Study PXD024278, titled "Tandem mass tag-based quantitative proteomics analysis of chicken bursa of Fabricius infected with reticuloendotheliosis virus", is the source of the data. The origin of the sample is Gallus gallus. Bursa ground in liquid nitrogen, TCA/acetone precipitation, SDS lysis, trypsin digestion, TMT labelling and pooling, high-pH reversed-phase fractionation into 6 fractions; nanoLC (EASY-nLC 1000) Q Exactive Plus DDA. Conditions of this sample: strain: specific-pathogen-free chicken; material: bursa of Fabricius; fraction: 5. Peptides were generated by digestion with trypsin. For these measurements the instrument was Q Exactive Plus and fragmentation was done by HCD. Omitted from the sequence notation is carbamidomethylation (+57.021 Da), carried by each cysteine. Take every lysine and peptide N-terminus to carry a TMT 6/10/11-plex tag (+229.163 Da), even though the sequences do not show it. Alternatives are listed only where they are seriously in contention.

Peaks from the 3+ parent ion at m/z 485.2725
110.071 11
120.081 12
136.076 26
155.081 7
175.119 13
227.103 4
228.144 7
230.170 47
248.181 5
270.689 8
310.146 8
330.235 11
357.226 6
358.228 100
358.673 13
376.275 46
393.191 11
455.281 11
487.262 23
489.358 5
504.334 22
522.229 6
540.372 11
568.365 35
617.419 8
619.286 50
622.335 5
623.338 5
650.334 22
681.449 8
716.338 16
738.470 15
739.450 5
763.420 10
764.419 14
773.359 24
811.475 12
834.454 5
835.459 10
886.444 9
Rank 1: QPLLGPPESMR [0.99]
Modified residues: only the fixed ones; Elemental formula: C61[13C]4H109N16[15N]O18S; Theoretical neutral mass: 1452.7962 Da; Matched intensity: 60%; Protein: Eukaryotic translation initiation factor 3 subunit C N-terminal domain-containing protein (A0A8V0X4N2); Species: Gallus gallus; Order taken from the database: S9-M10
Matched peaks:
110.071 11 n/a
120.081 12 n/a
136.076 26 n/a
155.081 7 GP internal
175.119 13 y1
227.103 4 PE internal
228.144 7 n/a
230.170 47 tag ion
248.181 5 n/a
270.689 8 n/a
310.146 8 y5^2
330.235 11 a1
357.226 6 n/a
358.228 100 b1
358.673 13 y6^2
376.275 46 n/a
393.191 11 y3
455.281 11 b2
487.262 23 n/a
489.358 5 n/a
504.334 22 n/a
522.229 6 y4
540.372 11 a3
568.365 35 b3
617.419 8 n/a
619.286 50 y5
622.335 5 n/a
623.338 5 n/a
650.334 22 n/a
681.449 8 b4
716.338 16 y6
738.470 15 b5
739.450 5 n/a
763.420 10 n/a
764.419 14 n/a
773.359 24 y7
811.475 12 n/a
834.454 5 n/a
835.459 10 n/a
886.444 9 y8